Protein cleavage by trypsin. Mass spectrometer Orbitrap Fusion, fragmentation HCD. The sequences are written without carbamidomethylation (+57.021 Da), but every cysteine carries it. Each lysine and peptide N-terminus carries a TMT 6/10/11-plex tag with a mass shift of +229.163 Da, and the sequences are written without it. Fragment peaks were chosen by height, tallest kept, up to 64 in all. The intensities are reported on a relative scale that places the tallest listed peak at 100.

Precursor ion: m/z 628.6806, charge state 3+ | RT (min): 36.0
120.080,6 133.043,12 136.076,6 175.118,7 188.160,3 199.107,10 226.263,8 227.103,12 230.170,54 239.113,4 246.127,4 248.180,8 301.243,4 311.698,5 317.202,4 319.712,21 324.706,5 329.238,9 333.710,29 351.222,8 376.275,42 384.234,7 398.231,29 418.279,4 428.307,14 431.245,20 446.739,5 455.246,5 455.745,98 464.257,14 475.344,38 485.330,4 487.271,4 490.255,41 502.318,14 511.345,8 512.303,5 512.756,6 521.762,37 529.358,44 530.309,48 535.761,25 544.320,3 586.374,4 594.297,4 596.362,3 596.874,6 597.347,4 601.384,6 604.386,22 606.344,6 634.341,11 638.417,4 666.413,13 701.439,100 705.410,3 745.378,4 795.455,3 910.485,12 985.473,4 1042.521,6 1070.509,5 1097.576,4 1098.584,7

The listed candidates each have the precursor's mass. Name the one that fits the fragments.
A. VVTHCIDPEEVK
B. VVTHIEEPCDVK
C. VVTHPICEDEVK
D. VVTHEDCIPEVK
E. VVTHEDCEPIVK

Chosen: D (VVTHEDCIPEVK). In terms of matched b and y ions, the counts are 8 for A, 7 for B, 8 for C, 16 for D and 13 for E.

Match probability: 99%
Ion assignments: 376.275 [y1], 475.344 [y2], 604.386 [y3], 701.439 [y4], 351.222 [y4^2], 329.238 [b1], 428.307 [b2], 529.358 [b3], 666.413 [b4], 333.710 [b4^2], 795.455 [b5], 398.231 [b5^2], 910.485 [b6], 455.745 [b6^2], 1070.509 [b7], 535.761 [b7^2], 586.374 [y3-18], 511.345 [b3-18], 324.706 [b4-18^2], 446.739 [b6-18^2], 301.243 [a1], 638.417 [a4], 1042.521 [a7], 199.107 [int PE-28], 227.103 [int PE], 239.113 [int TH], 133.043 [immonium C(cam)], 230.170 [tag ion]